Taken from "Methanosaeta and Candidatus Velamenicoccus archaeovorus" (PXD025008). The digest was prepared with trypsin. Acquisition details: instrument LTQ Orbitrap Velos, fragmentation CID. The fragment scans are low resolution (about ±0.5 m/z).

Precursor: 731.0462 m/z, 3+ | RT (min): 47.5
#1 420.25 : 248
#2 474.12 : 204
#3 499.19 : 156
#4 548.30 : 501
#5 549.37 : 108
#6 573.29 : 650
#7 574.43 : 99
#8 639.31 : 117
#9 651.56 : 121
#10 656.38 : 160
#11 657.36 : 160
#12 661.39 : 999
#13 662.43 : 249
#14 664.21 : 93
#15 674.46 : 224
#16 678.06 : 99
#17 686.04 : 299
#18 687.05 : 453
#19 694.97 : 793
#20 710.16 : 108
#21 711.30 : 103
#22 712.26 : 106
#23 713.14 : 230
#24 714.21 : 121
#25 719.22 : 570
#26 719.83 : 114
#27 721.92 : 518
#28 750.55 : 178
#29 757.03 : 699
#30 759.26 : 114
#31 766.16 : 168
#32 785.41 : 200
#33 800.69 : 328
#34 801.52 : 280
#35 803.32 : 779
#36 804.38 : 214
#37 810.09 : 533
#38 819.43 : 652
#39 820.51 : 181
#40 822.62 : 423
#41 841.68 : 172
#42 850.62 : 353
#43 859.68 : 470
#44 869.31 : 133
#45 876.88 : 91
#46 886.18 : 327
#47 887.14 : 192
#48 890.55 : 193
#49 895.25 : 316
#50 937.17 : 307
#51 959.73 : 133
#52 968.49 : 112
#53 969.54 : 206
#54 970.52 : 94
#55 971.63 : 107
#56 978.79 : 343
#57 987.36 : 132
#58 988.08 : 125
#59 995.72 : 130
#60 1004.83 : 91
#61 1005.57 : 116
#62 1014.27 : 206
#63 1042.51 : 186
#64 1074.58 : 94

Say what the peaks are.
420.25 (y4), 548.30 (y5), 549.37 (y5 M+1), 573.29 (b6), 574.43 (b6 M+1), 651.56 (b14++), 656.38 (b7-H2O), 661.39 (y6), 662.43 (y6 M+1), 674.46 (b7), 687.05 (b15++), 694.97 (y15++), 757.03 (b17-H2O++), 766.16 (b17++), 785.41 (b8-H2O), 803.32 (b8), 804.38 (b8 M+1), 810.09 (y17++), 819.43 (y8), 820.51 (y8 M+1), 822.62 (b18++), 859.68 (y18++), 890.55 (y9), 895.25 (y19++), 937.17 (b20++), 968.49 (y20++), 1005.57 (y10), 1042.51 (b11)

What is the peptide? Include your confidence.
LAAFAVTEPAAGSDASAIQTTAK
How sure: 99%

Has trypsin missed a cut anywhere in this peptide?
Missed cleavages: none.

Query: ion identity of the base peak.
The peak at m/z 661.39 comes from y6, that is, the last 6 residues (IQTTAK), charge 1+.

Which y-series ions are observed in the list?
y4, y5, y6, y8, y9, y10, y15, y17, y18, y19 and y20.